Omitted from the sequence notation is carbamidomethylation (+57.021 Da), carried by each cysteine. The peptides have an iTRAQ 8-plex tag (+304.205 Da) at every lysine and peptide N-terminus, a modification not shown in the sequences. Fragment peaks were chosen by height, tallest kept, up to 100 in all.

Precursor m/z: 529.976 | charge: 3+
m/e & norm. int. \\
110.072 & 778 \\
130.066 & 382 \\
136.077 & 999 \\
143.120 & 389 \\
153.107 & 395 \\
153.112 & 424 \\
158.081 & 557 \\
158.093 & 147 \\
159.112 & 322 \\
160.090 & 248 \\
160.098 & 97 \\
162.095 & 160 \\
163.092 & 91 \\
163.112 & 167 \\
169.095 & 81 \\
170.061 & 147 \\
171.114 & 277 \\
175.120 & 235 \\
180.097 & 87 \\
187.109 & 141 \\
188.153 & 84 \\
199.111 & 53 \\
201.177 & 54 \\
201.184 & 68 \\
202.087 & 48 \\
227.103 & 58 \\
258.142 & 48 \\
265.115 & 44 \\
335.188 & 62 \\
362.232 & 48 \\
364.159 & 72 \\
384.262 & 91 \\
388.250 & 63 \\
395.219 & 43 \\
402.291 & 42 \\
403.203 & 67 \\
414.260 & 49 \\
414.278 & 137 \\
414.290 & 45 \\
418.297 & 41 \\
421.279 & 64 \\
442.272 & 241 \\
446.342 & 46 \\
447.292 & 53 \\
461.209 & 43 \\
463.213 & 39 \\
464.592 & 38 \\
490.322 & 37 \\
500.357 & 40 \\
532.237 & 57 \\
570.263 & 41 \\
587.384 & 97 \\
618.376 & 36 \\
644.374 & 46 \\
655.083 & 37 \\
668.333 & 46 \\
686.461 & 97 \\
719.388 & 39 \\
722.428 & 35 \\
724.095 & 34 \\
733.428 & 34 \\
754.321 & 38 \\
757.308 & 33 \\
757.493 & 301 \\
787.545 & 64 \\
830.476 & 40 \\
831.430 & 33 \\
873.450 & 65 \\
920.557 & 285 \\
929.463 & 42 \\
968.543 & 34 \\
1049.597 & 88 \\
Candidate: HPEYAVSVLLR [0.99]
Mods: only the fixed ones
Formula: C66[13C]7H118N19[15N]O19
Explained intensity: 38%
Protein: Albumin (ALB, P02769)
Residues the ladder does not order: V8-L10
Assigned peaks: 136.077 -> imm Y, 110.072 -> imm H, 757.493 -> y7, 920.557 -> y8, 442.272 -> b1, 175.120 -> y1, 158.093 -> y1-NH3, 414.278 -> a1, 686.461 -> y6, 587.384 -> y5, 384.262 -> y3-NH3, 1049.597 -> y9, 258.142 -> int. AVS, 500.357 -> y4, 831.430 -> b4

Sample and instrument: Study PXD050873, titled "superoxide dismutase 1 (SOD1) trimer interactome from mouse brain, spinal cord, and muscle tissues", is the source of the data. The sample analysed here came from Mus musculus. Peptides were produced with trypsin as the protease. MS instrument: 5800 TOF/TOF.